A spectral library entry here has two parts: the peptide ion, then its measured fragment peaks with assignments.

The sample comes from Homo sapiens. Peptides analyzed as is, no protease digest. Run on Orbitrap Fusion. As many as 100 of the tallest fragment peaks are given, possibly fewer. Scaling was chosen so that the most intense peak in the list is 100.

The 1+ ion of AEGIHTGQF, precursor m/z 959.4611
[143.12]=6
[155.09]=5
[156.08]=5
[164.08]=9
[173.44]=14
[193.11]=5
[194.09]=5
[195.09]=8
[201.09]=11 = b2
[209.10]=3
[211.12]=4 = HT-CO internal
[221.10]=10 = HT-H2O internal
[234.10]=3
[239.11]=56 = HT internal
[251.15]=6 = IH internal
[258.11]=39 = b3
[277.12]=4
[278.12]=7 = HTG-H2O internal
[287.14]=8 = TGQ internal
[290.16]=9
[293.13]=8
[296.14]=8 = HTG internal
[308.17]=20 = GIH internal
[313.16]=7
[317.18]=3
[343.20]=22 = a4
[350.15]=4
[371.19]=7 = b4
[391.21]=9
[395.17]=3
[396.20]=6
[406.18]=11
[407.17]=2
[409.22]=12 = GIHT internal
[418.19]=2
[418.23]=2
[424.19]=30 = HTGQ internal
[435.24]=6
[437.22]=5 = EGIH internal
[442.21]=8
[452.22]=5 = y4
[462.25]=3
[463.23]=21
[465.21]=2
[466.24]=2
[472.23]=2
[478.20]=3
[480.26]=79 = a5
[483.27]=3
[490.24]=14 = b5-H2O
[496.21]=6
[502.25]=3
[508.25]=82 = b5
[510.21]=5
[520.25]=5
[526.26]=3
[527.24]=2
[537.28]=7
[543.27]=3
[546.27]=2
[553.25]=3
[554.23]=10
[559.26]=2
[563.30]=11
[564.28]=10
[565.27]=5
[571.26]=66 = y5-H2O
[572.25]=11 = y5-NH3
[573.28]=2
[576.29]=5
[581.31]=24 = a6
[589.27]=100 = y5
[591.29]=32 = b6-H2O
[594.30]=9
[609.30]=55 = b6
[620.32]=9
[622.30]=5
[638.33]=6 = a7
[648.31]=25 = b7-H2O
[665.34]=10
[666.32]=25 = b7
[683.35]=22
[702.36]=3 = y6
[724.34]=7
[741.37]=10 = y7-H2O
[742.35]=3 = y7-NH3
[748.37]=3
[758.36]=2
[759.38]=19 = y7
[766.39]=10 = a8
[776.37]=23 = b8-H2O
[777.35]=7 = b8-NH3
[794.38]=33 = b8
[795.36]=8
[812.39]=10
[872.51]=2
[897.42]=4
[923.44]=9
[924.42]=8
[941.45]=33 = precursor-H2O
Certainty: 0.99

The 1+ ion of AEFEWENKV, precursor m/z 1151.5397
[146.54]=40
[146.56]=65
[146.57]=29
[146.58]=21
[146.59]=12
[155.07]=12
[159.09]=20 = W immonium
[173.44]=100
[201.09]=29 = b2
[277.12]=56
[316.13]=24
[316.39]=22
[316.41]=26
[316.43]=22
[316.45]=19
[337.15]=21
[348.16]=28 = b3
[360.22]=19 = y3
[366.90]=17
[421.20]=31
[421.24]=27
[463.20]=37 = FEW internal
[477.20]=75 = b4
[562.30]=24
[618.26]=27
[635.29]=28
[792.32]=27 = b6
[847.29]=27
[878.94]=35
[1134.52]=52 = precursor-NH3
Certainty: 0.99